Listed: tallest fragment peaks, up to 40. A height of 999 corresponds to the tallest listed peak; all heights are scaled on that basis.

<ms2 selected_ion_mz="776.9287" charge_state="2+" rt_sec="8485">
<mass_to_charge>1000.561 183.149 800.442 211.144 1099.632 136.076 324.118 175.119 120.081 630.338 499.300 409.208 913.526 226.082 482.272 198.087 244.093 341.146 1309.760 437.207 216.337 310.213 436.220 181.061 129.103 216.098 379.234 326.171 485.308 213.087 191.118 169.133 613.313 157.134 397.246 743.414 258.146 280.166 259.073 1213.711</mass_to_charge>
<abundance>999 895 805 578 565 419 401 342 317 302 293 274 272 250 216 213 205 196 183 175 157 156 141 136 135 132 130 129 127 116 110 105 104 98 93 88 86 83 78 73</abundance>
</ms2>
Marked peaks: 175.119 y1; 499.300 y5; 630.338 y6; 743.414 y7; 800.442 y8; 913.526 y9; 1000.561 y10; 1099.632 y11; 1309.760 y13; 244.093 b2; 341.146 b3; 482.272 y5-NH3; 613.313 y6-NH3; 226.082 b2-H2O; 324.118 b3-NH3; 436.220 b4-H2O; 437.207 b4-NH3; 216.098 a2; 183.149 internal-PI-CO; 211.144 internal-PI; 213.087 internal-DP; 258.146 internal-SLG; 310.213 internal-PIV; 326.171 internal-DPI; 397.246 internal-PIVS
Candidates, best first:
#1 QDPIVSLGIMPVGAR (secure, 99%)
PTMs: none | Chemical formula: C68H117N19O20S | Calculated mass: 1551.8443 Da | Matched intensity: 76% | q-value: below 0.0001 | Organism: Proteus mirabilis

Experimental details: Species in the dataset: Candida albicans and Proteus mirabilis HI4320. The proteins underwent trypsin digestion. Instrument | Q Exactive HF.